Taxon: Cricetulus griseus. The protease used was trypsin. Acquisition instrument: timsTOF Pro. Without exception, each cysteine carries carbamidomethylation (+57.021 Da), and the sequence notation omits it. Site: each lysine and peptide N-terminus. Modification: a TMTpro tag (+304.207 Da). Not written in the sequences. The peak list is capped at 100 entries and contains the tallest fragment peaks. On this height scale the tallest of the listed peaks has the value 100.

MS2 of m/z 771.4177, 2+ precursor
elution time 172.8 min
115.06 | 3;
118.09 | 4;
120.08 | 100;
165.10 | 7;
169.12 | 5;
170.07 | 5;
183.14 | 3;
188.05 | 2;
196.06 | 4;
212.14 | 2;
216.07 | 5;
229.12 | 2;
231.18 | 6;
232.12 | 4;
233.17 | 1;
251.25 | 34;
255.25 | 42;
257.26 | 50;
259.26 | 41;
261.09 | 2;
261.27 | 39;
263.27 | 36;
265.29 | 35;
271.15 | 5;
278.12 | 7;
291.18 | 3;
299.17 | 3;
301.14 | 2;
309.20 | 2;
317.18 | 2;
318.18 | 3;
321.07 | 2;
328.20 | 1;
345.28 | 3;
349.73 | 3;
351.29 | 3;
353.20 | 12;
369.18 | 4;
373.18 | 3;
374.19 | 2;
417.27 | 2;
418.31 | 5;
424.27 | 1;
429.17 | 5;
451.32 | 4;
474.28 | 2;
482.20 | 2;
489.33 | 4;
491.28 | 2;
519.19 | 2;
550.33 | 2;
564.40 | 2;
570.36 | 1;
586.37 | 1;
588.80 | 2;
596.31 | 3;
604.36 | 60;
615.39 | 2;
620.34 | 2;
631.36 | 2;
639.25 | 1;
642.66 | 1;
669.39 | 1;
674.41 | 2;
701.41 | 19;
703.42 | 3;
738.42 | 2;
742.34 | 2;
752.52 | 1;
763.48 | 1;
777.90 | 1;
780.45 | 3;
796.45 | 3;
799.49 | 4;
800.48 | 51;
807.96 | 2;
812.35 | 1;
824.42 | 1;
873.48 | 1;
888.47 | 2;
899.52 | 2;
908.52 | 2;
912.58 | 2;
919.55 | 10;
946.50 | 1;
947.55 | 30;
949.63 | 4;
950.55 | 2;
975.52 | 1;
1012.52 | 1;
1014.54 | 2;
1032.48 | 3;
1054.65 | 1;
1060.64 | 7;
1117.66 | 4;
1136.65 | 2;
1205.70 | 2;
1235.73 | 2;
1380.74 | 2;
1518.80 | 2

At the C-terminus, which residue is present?
It is valine (V).

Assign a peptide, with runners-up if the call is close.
{"LADPVFIGFCV": "99%"}

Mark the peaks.
118.09 y1, 278.12 y2, 482.20 y4, 742.34 y6, 418.31 b1, 489.33 b2, 604.36 b3, 701.41 b4, 800.48 b5, 947.55 b6, 1060.64 b7, 1117.66 b8, 919.55 a6, 318.18 int. FIG, 120.08 imm. F